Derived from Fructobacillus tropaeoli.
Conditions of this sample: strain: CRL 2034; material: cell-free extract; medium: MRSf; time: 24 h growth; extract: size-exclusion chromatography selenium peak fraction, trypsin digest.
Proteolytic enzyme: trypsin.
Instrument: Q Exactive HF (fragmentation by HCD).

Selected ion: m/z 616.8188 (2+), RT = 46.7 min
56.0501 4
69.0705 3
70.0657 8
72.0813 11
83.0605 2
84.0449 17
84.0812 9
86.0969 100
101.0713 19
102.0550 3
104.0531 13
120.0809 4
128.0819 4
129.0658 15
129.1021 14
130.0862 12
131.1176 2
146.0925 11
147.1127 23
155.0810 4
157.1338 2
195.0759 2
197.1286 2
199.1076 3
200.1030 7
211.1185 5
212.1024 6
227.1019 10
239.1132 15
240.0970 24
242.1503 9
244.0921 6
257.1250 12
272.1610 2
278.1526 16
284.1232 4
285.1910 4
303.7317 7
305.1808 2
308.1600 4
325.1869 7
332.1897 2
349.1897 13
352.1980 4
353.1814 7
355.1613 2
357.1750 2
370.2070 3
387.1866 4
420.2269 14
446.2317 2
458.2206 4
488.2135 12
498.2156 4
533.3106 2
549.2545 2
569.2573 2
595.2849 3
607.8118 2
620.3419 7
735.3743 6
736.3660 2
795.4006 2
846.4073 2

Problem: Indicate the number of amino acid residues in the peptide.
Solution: The peptide is 11 residues long.

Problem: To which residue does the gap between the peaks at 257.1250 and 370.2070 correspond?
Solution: Gap: 113.0820 | Match: leucine or isoleucine (L/I) | Residue mass: 113.0841

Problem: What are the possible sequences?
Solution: QQIQDSLAAMK
Conf.: 0.99

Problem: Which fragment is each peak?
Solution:
- Q-NH3 immonium, 84.04
- K-NH3 immonium, 84.08
- L/I immonium, 86.10
- a1, 101.07
- M immonium, 104.05
- y1-H2O, 129.10
- y1-NH3, 130.09
- y1, 147.11
- b2-H2O, 239.11
- b2-NH3, 240.10
- int. QI, 242.15
- int. QD, 244.09
- b2, 257.13
- int. SLA, 272.16
- y2, 278.15
- y3, 349.19
- b3-H2O, 352.20
- b3-NH3, 353.18
- int. IQD, 357.18
- b3, 370.21
- int. DSLA, 387.19
- y4, 420.23
- y5, 533.31
- b5-H2O, 595.28
- parent-H2O++, 607.81
- y6, 620.34
- y7, 735.37
- b7-H2O, 795.40
- y8-NH3, 846.41

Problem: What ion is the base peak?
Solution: The m/z 86.0969 peak is L/I immonium, meaning the immonium ion of leucine or isoleucine.

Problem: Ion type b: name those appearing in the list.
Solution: b2 and b3.

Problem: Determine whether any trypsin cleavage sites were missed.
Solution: It has none.